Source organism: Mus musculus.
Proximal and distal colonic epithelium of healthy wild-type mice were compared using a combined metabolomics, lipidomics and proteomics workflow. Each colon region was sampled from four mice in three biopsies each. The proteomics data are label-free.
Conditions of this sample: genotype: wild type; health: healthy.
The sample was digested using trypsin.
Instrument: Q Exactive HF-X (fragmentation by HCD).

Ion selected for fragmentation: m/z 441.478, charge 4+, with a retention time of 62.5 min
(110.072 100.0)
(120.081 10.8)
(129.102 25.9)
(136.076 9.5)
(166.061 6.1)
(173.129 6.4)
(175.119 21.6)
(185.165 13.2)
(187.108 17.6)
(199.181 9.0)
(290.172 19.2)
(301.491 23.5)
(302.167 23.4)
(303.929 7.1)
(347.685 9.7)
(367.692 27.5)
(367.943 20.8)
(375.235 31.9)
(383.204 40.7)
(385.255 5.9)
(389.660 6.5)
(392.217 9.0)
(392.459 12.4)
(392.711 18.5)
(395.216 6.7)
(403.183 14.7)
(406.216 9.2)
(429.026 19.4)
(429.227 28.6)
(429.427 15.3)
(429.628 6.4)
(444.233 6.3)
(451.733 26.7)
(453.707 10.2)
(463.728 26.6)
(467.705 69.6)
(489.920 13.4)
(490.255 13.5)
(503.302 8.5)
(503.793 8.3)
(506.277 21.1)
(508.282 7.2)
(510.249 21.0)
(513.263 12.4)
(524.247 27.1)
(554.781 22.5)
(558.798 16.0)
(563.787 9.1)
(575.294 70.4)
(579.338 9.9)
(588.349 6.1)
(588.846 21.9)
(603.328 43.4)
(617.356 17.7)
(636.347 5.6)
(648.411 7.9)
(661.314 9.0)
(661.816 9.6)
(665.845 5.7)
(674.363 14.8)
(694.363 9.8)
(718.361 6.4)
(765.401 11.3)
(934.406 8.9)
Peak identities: y1 at 175.119, y3 at 375.235, y4 at 506.277, y5 at 603.328, y5^2+ at 302.167, b8^2+ at 403.183, b9 at 934.406, b9^2+ at 467.705, b10^2+ at 524.247, a2 at 129.102, Imm-H at 110.072
Possible sequences:
* VGHSTAHDEIIPMSIR (0.90)
Modified residues: none
Elemental formula: C75H123N23O24S
Calculated mass: 1761.8832 Da
Backbone bonds with an ion: 7 of 15
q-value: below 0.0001
Source protein: Malectin (Mlec, Q6ZQI3)
Position in protein: 158-173
Order not shown by the fragments: V1-D8, S14-I15